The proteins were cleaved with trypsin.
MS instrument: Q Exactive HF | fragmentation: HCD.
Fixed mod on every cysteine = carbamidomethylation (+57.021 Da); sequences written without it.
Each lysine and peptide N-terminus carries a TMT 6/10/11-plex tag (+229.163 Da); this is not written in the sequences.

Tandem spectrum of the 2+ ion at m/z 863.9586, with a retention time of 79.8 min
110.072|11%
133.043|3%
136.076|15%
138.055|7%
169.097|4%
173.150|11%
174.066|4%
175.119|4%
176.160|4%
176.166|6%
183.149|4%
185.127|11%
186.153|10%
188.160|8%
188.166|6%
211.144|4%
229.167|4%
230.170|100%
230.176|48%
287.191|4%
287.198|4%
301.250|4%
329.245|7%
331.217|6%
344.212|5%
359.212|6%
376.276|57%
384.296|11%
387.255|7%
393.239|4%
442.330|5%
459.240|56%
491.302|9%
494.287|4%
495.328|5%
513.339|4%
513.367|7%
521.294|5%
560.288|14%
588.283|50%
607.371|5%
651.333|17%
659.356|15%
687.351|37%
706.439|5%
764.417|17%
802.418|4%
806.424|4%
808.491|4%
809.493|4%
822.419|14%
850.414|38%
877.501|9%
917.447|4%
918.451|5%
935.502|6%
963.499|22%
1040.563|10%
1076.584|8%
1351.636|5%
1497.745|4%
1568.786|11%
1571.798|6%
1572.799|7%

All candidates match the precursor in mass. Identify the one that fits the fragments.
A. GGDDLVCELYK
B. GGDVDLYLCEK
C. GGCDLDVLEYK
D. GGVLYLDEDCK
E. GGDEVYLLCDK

The answer is E, GGDEVYLLCDK. Count of matched b and y ions: 7 for A, 5 for B, 4 for C, 6 for D and 15 for E.

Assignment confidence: very high
Peak annotations:
- 230.170: whole tag
- 376.276: y1
- 459.240: b3
- 588.283: b4
- 850.414: b6
- 687.351: b5
- 963.499: b7
- 764.417: y4
- 651.333: y3
- 659.356: a5
- 136.076: Imm-Y
- 822.419: a6
- 560.288: a4
- 1040.563: y6
- 491.302: y2
- 877.501: y5
- 1076.584: b8
- 935.502: a7
- 344.212: b2
- 1351.636: b10
- 287.191: b1
- 133.043: Imm-C(cam)